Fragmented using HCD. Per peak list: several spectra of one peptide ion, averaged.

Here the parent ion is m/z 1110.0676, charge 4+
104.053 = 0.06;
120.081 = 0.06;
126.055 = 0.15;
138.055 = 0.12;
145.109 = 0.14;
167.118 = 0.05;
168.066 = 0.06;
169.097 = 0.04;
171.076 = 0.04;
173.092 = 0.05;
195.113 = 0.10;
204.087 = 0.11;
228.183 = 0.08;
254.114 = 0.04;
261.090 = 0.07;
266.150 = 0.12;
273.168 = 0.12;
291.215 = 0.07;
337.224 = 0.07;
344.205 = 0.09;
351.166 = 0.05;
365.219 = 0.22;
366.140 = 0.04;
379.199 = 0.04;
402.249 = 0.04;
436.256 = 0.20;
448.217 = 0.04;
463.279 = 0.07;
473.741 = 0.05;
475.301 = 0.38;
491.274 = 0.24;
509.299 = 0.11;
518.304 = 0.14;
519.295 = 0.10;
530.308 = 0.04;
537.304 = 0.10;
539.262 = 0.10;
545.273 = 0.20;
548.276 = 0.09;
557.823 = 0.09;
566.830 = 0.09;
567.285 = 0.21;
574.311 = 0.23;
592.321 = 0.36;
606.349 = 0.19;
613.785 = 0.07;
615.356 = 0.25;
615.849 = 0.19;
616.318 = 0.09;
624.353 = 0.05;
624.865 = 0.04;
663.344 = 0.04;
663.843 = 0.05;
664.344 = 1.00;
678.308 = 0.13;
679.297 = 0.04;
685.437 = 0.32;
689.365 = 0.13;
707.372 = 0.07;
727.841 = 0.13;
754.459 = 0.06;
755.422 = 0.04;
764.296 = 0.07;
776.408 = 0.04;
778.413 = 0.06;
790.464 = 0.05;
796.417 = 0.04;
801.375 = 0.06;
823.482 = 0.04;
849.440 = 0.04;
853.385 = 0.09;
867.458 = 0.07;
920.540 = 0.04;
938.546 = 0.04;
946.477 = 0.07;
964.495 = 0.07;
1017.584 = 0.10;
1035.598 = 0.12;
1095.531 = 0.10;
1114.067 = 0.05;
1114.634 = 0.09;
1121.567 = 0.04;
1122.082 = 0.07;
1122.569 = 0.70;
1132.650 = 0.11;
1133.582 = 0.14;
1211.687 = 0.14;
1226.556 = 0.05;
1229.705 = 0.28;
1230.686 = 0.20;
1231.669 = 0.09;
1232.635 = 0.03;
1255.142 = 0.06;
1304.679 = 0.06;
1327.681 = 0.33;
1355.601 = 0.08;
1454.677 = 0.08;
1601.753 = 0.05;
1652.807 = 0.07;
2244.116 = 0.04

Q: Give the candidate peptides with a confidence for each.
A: (itraq4)-QAFTPSSTMMEVFLQEK(itraq4)PPAVATSTAAPPPPSS(ph)PLPSK(itraq4) [strong]

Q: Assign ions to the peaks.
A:
664.344  y11++
1122.569  b17++
475.301  y3+
592.321  b4+
1327.681  y11+
685.437  y5+
1229.705  y11-H3PO4+
615.356  y11-H3PO4++
491.274  b3+
574.311  b4-H2O+
365.219  int. PPAV
567.285  y9++
436.256  int. PPAVA
615.849  y11-H3PO4++ 13C
145.109  cleaved tag
1133.582  y9+
518.304  y9-H3PO4++
1035.598  y9-H3PO4+
273.168  b1+
266.150  int. PPA
1132.650  y10-H3PO4+
537.304  int. PPAVAT
195.113  int. PP
1095.531  b9+
344.205  b2+
566.830  y10-H3PO4++
1355.601  b11+
1454.677  b12+
463.279  a3+
261.090  int. ME
964.495  b8+
946.477  b8-H2O+
291.215  y1+
754.459  y6-H3PO4+
1304.679  b21++
104.053  imm(M)
1255.142  b20++
120.081  imm(F)
1114.067  b17-NH3++
1226.556  b10+
1601.753  b13+
167.118  int. PP-CO
173.092  int. AT
379.199  int. PPPS
776.408  b6+
530.308  int. QEK(itraq4)
402.249  int. EK(itraq4)
938.546  y8-H3PO4+
2244.116  b17+
169.097  int. PA

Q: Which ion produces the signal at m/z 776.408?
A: m/z 776.408 is labelled b6+, which refers to the first 6 residues (QAFTPS), charge 1+.

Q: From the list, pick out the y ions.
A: y1, y3, y5, y9 and y11.